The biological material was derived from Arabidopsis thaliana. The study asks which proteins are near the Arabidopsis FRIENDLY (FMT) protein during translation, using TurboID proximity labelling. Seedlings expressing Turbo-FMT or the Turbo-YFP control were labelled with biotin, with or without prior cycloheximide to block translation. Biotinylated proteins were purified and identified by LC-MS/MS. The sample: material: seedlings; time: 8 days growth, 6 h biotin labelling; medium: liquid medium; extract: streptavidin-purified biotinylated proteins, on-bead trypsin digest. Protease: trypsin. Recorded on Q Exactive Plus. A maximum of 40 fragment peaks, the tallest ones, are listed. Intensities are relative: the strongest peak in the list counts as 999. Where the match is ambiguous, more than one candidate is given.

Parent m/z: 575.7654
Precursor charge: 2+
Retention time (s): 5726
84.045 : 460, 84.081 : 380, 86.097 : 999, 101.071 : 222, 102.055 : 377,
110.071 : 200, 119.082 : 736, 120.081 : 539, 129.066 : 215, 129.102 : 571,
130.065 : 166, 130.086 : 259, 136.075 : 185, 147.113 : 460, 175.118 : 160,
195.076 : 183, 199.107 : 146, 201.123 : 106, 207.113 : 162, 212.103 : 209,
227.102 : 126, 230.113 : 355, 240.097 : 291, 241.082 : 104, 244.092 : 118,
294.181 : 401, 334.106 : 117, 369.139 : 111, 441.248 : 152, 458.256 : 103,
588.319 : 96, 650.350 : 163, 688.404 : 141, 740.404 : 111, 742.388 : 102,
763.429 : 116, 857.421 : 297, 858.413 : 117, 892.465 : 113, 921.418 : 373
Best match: TQDAM[+15.9949]FFFK
Estimated confidence: 99%
Elemental formula: C54H75N11O15S
Theoretical neutral mass: 1149.5165 Da
Error: -0.2 ppm
Share of listed intensity explained: 49%
Backbone bonds with an ion: 5 of 8
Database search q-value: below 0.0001
Source protein: Protein SUPPRESSOR OF K(+) TRANSPORT GROWTH DEFECT 1 (SKD1, Q9ZNT0)
Location: 354-362
Residues whose order the peaks leave open: T1-Q2, D3-M5
Ions assigned: imm. Q-NH3 (84.045), imm. K-NH3 (84.081), imm. Q (101.071), imm. F (120.081), y1-H2O (129.102), y1-NH3 (130.086), y1 (147.113), b2-H2O (212.103), b2 (230.113), y2 (294.181), int DAM[+15.9949] (334.106), y3 (441.248), y4 (588.319), y6-CH4SO (742.388), y7-CH4SO (857.421), y7 (921.418)